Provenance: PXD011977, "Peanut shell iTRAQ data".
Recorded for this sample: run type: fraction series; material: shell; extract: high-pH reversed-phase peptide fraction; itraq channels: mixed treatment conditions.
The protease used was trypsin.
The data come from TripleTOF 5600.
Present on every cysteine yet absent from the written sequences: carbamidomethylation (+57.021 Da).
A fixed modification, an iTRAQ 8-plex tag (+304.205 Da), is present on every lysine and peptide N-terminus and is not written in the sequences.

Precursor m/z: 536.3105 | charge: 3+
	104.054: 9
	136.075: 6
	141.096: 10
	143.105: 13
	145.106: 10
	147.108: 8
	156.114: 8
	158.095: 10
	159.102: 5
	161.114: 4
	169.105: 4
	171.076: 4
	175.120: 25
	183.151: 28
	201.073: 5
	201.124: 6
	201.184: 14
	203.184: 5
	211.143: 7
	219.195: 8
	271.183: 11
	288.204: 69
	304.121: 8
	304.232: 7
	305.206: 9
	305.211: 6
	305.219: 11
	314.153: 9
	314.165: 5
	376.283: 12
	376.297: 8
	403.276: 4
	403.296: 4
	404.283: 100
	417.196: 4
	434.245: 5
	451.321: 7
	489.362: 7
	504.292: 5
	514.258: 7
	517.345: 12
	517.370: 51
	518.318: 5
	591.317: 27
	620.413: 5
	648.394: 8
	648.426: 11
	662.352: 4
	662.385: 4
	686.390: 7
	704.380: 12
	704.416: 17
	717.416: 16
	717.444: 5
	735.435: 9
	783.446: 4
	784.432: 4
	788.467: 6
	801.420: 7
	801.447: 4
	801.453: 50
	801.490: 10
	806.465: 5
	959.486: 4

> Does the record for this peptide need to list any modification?
Negative.

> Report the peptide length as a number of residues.
It has 12 residues.

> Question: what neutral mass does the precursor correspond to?
Neutral mass = 3 × (m/z − 1.00728) = 1605.910 Da.

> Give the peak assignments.
imm. M 104.054 | y1-NH3 158.095 | y1 175.120 | int(PL-CO) 183.151 | int(LS) 201.124 | int(PL) 211.143 | y2 288.204 | cleaved tag 305.211 | a1 376.283 | b1 404.283 | int(LSTD) 417.196 | a2 489.362 | b2 517.370 | y5 591.317 | a3 620.413 | b3 648.394 | y6-H2O 686.390 | y6 704.380 | b4-H2O 717.416 | b4 735.435 | y7-H2O 783.446 | y7-NH3 784.432 | b5-H2O 788.467 | y7 801.447 | b5 806.465

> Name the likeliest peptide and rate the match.
VLMSAPLSTDLR
Confidence in the match: 99%